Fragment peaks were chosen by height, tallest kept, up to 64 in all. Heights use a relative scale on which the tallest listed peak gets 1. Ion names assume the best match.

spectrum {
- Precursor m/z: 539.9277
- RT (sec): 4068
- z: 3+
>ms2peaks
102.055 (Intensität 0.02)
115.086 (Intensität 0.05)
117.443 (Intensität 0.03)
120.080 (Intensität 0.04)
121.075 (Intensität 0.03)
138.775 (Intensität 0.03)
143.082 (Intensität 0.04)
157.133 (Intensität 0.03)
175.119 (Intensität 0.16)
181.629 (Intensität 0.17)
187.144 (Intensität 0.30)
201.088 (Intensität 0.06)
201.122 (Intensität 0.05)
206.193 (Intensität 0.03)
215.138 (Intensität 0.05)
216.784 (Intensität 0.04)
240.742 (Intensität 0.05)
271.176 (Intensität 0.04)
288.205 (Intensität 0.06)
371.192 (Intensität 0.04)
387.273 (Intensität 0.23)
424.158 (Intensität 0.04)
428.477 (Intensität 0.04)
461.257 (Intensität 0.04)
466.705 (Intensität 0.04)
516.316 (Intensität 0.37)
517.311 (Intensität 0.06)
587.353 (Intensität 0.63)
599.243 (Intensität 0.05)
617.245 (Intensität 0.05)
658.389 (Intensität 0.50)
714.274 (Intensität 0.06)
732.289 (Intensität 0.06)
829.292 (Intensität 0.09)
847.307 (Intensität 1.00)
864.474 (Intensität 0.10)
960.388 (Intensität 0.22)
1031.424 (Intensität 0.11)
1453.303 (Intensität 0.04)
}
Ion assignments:
mz,ion
175.12,y1 +R
288.21,y2 +L
387.27,y3 +V
516.32,y4 +E
587.35,y5 +A
658.39,y6 +A
617.25,b5
732.29,b6 +D
847.31,b7 +D
424.16,b7 2+
960.39,b8 +L
1031.42,b9 +A
271.18,y2-NH3
599.24,b5-H2O
714.27,b6-H2O
829.29,b7-H2O
102.06,a1
115.09,internal AA-CO
143.08,internal AA
201.09,internal AE
371.19,internal DLAA
Matches:
1. EDRTDDDLAAEVLR (prob. 99%)
Mods: none | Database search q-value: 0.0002 | Precursor neutral mass: 1616.761 Da | Specificity: one end was not made by the enzyme | Stretches of unproven order: E1-D5

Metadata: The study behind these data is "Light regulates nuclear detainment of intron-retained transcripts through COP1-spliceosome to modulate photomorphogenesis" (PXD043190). The sample originates from Arabidopsis thaliana. Sample conditions: genotype: DCS2 overexpression (YFP tag); treatment: immunoprecipitation bait DCS2 (YFP tag). Protease used: trypsin. Fragmentation was carried out by HCD, with Orbitrap Fusion as the instrument.